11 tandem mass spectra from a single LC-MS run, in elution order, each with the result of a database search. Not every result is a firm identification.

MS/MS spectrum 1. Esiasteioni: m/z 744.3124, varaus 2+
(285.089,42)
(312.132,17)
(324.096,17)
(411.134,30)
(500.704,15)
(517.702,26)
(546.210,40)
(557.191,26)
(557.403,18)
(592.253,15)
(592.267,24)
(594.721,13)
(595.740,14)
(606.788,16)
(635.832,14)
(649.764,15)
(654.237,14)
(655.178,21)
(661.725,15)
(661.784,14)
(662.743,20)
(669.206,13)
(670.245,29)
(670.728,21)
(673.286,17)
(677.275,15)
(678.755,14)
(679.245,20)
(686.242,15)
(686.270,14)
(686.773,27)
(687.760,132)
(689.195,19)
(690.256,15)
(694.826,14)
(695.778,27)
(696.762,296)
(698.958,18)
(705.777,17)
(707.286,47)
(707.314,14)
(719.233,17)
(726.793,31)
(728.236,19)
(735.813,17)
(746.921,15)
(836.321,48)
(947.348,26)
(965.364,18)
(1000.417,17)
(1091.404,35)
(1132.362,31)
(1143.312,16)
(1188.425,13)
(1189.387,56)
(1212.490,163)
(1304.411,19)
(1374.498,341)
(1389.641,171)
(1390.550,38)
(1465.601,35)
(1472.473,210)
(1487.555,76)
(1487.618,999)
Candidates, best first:
1. FQPDGRS(ph)DESAAK: unlikely, 35%
2. FQPDGRSDES(ph)AAK: unlikely, 25%
3. other: possible, 40%
Ions assigned for the leading candidate:
1487.618,prec
1212.490,y11
662.743,b12-NH3²⁺
965.364,b8-H2O
735.813,prec-NH3²⁺
1000.417,y9
500.704,y9²⁺
661.784,y12-H2O²⁺

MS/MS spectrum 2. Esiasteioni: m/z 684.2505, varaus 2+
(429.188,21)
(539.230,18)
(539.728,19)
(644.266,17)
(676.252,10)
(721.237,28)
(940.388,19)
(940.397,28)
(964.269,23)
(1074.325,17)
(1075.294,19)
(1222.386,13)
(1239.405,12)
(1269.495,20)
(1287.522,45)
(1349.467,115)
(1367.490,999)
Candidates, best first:
1. KFQY(ph)GNY(ph)C(cam)K: probable, 90%
Modifications: phosphorylation on Y4, phosphorylation on Y7 and carbamidomethylation on C8
Error: +3.4 ppm
Organism: Homo sapiens
Ions assigned:
1367.490,prec
721.237,y5
964.269,y6
1075.294,y7-NH3
1222.386,y8-NH3
1239.405,y8

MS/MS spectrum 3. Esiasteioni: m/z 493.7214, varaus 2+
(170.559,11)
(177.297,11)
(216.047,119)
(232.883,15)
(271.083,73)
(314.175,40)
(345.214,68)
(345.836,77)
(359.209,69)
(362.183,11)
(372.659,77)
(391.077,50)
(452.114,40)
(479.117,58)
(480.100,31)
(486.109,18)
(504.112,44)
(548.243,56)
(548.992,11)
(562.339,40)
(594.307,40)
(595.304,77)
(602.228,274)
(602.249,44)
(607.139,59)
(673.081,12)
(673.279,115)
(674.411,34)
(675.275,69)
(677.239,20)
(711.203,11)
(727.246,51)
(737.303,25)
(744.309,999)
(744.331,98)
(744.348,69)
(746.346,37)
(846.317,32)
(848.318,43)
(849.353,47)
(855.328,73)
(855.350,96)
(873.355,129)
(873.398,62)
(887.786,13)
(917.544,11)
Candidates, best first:
1. LEAAY(ph)SPR: confident, 99%
Modifications: phosphorylation on Y5
Error: +1.3 ppm
Organism: Homo sapiens
Ions assigned:
744.309,y6
602.228,y4
873.355,y7
673.279,y5
855.350,y7-H2O
372.659,y6²⁺
359.209,y3
314.175,b3

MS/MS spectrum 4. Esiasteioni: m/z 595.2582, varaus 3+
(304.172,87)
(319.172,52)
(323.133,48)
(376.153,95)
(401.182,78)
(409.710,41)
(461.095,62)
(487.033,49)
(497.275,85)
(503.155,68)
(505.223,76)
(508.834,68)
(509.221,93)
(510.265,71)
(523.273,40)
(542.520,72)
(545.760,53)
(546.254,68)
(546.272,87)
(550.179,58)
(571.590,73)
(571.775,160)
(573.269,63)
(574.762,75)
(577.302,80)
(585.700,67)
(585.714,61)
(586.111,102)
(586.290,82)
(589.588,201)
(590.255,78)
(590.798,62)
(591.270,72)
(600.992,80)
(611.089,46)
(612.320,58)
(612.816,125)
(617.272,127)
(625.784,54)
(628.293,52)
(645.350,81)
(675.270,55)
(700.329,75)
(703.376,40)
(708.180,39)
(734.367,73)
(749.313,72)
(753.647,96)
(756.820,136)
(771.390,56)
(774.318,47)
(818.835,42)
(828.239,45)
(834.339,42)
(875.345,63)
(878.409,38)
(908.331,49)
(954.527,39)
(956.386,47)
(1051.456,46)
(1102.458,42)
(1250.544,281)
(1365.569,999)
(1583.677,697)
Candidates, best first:
1. EAAFDAEY(ph)QRNPHR: probable, 90%
Modifications: phosphorylation on Y8
Error: +2.9 ppm
Organism: Homo sapiens
Ions assigned:
1365.569,y10
1583.677,y12
1250.544,y9
756.820,y11²⁺
401.182,b4-H2O
590.255,y8²⁺
523.273,y4

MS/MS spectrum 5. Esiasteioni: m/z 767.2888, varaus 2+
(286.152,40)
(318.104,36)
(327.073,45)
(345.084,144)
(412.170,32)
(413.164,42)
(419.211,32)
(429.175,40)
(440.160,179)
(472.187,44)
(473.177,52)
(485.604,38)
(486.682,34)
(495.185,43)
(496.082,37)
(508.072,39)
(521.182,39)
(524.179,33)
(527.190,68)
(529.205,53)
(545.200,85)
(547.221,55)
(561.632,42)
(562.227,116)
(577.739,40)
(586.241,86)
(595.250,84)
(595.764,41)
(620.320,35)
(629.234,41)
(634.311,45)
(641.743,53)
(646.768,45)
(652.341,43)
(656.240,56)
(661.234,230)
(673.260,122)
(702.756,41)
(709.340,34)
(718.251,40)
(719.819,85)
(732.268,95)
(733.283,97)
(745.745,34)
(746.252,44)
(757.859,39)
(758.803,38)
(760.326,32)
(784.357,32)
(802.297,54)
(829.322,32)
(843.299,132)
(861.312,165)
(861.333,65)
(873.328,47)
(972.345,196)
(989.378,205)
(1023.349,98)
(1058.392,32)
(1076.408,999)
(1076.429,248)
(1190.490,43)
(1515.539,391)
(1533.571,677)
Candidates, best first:
1. Y(ph)TISQEAY(ph)DQR: confident, 99%
Modifications: phosphorylation on Y1 and phosphorylation on Y8
Error: +2.9 ppm
Organism: Homo sapiens
Ions assigned:
1076.408,y8
1533.571,prec
661.234,y4
989.378,y7
972.345,y7-NH3
440.160,b3-H2O
861.312,y6
345.084,b2
843.299,y6-H2O
673.260,b5
732.268,y5
586.241,y9-H2O²⁺
545.200,b4
595.250,y9²⁺
527.190,b4-H2O
656.240,b5-NH3
802.297,b6
873.328,b7
327.073,b2-H2O
495.185,y7²⁺
286.152,y2-NH3
486.682,y7-NH3²⁺
1058.392,y8-H2O

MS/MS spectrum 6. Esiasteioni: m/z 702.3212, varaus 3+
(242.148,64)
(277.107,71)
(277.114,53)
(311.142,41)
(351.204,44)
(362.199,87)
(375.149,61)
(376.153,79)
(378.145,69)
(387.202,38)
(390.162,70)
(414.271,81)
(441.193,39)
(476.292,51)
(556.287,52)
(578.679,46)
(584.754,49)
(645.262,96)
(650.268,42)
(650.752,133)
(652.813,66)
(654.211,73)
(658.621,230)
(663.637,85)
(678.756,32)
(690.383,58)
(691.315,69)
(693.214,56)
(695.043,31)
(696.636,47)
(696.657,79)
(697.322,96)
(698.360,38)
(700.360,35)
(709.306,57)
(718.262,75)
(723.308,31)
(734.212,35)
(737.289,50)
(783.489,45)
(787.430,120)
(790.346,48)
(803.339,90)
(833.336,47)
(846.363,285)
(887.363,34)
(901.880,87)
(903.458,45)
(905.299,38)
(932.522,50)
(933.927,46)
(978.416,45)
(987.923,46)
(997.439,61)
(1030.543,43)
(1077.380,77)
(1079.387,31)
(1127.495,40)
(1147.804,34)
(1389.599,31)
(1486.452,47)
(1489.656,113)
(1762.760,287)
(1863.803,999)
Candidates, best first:
1. LQTASDESY(ph)KDPTNIQSK: probable, 85%
2. other: unlikely, 15%
Modifications: phosphorylation on Y9
Error: +2.7 ppm
Organism: Homo sapiens
Ions assigned:
1863.803,y16
1762.760,y15
846.363,y14²⁺
650.752,b11-H2O²⁺
787.430,y7
1489.656,y12
362.199,y3
242.148,b2
375.149,TASD internal
690.383,y6
696.636,prec-NH3³⁺
987.923,y17-NH3²⁺
1030.543,y9

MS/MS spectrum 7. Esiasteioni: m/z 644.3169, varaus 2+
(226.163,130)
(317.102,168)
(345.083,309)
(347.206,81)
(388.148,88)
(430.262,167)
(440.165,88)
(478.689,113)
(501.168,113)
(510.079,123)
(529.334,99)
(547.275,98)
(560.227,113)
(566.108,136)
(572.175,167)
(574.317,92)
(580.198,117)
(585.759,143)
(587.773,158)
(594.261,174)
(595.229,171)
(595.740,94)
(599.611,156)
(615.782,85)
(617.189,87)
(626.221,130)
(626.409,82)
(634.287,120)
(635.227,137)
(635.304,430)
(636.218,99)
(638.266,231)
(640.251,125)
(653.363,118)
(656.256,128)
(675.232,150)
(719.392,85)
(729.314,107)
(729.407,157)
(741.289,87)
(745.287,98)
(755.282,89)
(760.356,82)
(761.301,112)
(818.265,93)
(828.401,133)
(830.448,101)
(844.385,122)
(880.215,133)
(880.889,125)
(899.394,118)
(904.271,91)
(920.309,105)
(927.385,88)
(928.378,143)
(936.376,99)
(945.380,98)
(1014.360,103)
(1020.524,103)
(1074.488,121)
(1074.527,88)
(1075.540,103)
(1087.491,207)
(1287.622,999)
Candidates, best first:
1. LTY(ph)TAEVSVPK: likely, 65%
2. LT(ph)YTAEVSVPK: unlikely, 35%
Organism: Homo sapiens
Ions assigned for the leading candidate:
635.304,prec-H2O²⁺
430.262,y4
587.773,y10²⁺
729.407,y7
830.448,y8
529.334,y5
945.380,b8
440.165,b3-H2O
927.385,b8-H2O
741.289,b6-H2O

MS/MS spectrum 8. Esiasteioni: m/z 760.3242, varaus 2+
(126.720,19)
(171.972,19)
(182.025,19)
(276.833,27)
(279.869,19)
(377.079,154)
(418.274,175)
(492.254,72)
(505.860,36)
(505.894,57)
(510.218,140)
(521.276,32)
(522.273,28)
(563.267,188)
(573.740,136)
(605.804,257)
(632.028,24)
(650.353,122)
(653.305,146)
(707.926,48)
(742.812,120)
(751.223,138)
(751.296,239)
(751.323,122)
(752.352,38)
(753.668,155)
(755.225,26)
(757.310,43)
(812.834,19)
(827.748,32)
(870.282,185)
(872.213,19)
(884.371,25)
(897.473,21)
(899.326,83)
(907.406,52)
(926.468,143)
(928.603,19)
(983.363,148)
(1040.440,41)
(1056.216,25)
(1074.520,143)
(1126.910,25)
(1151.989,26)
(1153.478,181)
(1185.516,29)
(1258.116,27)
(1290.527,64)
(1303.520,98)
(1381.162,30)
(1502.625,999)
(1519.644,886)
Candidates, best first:
1. QTHGILEYY(ph)C(cam)R: possible, 50%
2. QTHGILEY(ph)YC(cam)R: possible, 40%
Organism: Homo sapiens
Ions assigned for the leading candidate:
870.282,y5
1153.478,y8
983.363,y6
650.353,b6
751.323,prec-H2O²⁺
1290.527,y9
1185.516,b9

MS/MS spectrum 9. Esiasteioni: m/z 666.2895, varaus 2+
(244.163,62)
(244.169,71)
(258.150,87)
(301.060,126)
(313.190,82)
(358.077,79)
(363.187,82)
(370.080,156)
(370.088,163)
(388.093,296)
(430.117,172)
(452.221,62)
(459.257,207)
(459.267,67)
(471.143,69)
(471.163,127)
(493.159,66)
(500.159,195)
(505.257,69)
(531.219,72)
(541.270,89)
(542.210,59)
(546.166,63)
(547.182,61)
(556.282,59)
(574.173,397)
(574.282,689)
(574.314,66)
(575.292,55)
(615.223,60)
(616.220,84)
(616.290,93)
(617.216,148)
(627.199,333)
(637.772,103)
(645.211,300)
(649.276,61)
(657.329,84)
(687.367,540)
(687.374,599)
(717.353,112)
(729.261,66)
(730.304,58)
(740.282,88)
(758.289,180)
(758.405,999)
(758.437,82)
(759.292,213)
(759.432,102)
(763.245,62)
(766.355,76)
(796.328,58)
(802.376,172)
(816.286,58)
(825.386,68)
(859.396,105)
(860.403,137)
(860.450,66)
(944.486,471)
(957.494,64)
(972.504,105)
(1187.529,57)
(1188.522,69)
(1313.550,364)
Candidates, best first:
1. GSY(ph)WAIDTNPK: confident, 99%
Modifications: phosphorylation on Y3
Error: +3.7 ppm
Organism: Homo sapiens
Ions assigned:
758.405,y7
574.282,y5
687.367,y6
944.486,y8
574.173,b4
627.199,b5-H2O
645.211,b5
388.093,b3
459.257,y4
758.289,b6
430.117,Y(ph)W internal
370.080,b3-H2O
617.216,a5
637.772,y10²⁺
740.282,b6-H2O
244.163,y2
556.282,y5-H2O
1187.529,y9

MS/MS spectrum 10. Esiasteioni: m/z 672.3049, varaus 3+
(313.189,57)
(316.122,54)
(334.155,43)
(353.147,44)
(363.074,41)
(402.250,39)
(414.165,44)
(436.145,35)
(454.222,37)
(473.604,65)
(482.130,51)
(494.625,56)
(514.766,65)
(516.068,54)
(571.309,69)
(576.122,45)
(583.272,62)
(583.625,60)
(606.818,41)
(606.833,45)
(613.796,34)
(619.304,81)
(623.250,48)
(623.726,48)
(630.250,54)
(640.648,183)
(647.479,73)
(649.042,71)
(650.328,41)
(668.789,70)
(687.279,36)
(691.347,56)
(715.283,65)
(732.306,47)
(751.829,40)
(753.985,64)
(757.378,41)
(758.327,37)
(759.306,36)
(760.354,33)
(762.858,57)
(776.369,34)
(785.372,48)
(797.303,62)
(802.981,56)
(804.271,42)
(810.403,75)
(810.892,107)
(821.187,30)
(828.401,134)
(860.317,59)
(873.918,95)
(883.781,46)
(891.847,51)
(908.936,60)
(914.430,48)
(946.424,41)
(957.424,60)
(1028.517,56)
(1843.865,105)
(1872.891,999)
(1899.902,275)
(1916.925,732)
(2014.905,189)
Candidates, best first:
1. TS(ph)QDYQALTVHDNLAMK: possible, 60%
2. TSQDY(ph)QALTVHDNLAMK: unlikely, 20%
3. T(ph)SQDYQALTVHDNLAMK: unlikely, 5%
Organism: Homo sapiens
Ions assigned for the leading candidate:
828.401,y7
873.918,y15²⁺
810.403,y7-H2O
571.309,y10²⁺
514.766,y9²⁺
957.424,y16²⁺
691.347,y6
1028.517,y9
414.165,b4-H3PO4
606.818,y11²⁺
613.796,b11-H3PO4²⁺

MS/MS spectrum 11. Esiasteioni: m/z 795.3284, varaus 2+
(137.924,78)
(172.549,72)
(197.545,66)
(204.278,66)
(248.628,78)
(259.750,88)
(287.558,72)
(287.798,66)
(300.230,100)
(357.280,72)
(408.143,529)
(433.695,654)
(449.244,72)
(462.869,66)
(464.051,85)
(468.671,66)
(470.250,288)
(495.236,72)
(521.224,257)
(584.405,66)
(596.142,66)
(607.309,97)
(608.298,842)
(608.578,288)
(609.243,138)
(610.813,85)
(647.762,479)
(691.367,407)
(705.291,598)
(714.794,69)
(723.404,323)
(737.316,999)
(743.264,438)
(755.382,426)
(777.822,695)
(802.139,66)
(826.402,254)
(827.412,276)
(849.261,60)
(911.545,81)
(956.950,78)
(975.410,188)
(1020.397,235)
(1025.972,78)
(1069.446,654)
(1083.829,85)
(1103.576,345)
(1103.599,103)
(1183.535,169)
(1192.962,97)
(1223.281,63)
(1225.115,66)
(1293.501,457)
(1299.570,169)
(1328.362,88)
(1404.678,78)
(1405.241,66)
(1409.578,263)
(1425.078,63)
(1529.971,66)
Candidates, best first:
1. YEDLY(ph)AFSYNPK: probable, 90%
Modifications: phosphorylation on Y5
Error: -4.1 ppm
Organism: Homo sapiens
Ions assigned:
608.298,y5
1069.446,y8
705.291,y11-NH3²⁺
408.143,b3
755.382,y6
1409.578,y11-NH3
521.224,b4
826.402,y7

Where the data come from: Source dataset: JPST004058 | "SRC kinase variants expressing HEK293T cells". Source organism: Homo sapiens. Sample conditions: strain: HEK293T; material: cell lysate; extract: TiO2 phosphopeptide enrichment. The protein sample was treated with trypsin for digestion.